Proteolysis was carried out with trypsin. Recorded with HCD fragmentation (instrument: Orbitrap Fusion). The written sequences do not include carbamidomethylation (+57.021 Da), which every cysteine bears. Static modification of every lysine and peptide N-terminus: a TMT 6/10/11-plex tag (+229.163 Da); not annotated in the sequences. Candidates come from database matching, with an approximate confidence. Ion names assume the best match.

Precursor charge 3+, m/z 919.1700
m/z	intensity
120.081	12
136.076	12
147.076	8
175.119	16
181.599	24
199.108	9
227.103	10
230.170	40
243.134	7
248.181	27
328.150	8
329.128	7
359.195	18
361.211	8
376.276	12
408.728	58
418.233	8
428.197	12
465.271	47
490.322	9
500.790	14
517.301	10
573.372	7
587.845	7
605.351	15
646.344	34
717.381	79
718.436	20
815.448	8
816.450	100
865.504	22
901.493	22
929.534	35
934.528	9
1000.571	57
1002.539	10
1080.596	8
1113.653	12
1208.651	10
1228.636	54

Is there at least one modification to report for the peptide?
Negative.

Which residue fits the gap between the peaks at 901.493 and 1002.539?
Observed 101.046, residue mass 101.048, matched to threonine (T).

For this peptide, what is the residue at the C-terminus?
Arginine, written R.

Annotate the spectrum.
175.12: y1 +R
573.37: y5
901.49: y8 +PAC
1002.54: y9 +T
1228.64: y11 +PE
361.21: b1 +M
418.23: b2 +G
517.30: b3 +V
646.34: b4 +E
717.38: b5 +A
816.45: b6 +V
929.53: b7 +L
1000.57: b8 +A
1113.65: b9 +L
199.11: internal TP
227.10: internal PE
243.13: internal LE
328.15: internal TPE
329.13: internal PAC
428.20: internal PACV
230.17: cleaved tag

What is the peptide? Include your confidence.
MGVEAVLALLEATPETPACVVSLR
Match confidence: 99%

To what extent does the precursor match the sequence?
The calculated m/z comes out at 919.1694, for an error of +0.7 ppm.

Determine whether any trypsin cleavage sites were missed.
No site was missed.

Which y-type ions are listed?
y1, y5, y8, y9 and y11.

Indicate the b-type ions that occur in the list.
b1, b2, b3, b4, b5, b6, b7, b8 and b9.